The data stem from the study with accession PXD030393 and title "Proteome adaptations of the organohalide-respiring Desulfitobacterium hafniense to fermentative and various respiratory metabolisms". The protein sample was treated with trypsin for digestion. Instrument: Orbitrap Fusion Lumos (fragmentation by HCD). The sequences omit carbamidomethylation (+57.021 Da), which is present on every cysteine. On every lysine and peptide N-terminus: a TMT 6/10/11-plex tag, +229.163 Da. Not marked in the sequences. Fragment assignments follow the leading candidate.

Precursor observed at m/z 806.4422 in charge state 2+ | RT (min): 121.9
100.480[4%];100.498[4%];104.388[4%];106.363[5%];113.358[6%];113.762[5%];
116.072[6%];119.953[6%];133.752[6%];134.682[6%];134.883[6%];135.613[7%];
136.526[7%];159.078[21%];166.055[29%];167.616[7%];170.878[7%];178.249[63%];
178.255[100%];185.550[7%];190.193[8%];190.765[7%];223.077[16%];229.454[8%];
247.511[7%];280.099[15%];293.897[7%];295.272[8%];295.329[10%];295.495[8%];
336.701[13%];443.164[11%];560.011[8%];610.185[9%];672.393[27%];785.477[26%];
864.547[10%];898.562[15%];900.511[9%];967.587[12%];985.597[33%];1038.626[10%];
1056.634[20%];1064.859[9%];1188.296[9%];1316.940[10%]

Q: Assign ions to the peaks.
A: 985.597 [b8], 166.055 [y1], 672.393 [b5], 785.477 [b6], 159.078 [y2-CH4SO], 1056.634 [b9], 223.077 [y2], 898.562 [b7], 280.099 [y3], 967.587 [b8-H2O], 443.164 [y4], 1038.626 [b9-H2O]

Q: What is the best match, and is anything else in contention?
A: {"LGANSLLSAIYGGM(+15.99)": "99%"}

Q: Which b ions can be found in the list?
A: b5, b6, b7, b8 and b9.

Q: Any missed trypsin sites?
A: Zero.

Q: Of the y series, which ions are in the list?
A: y1, y2, y3 and y4.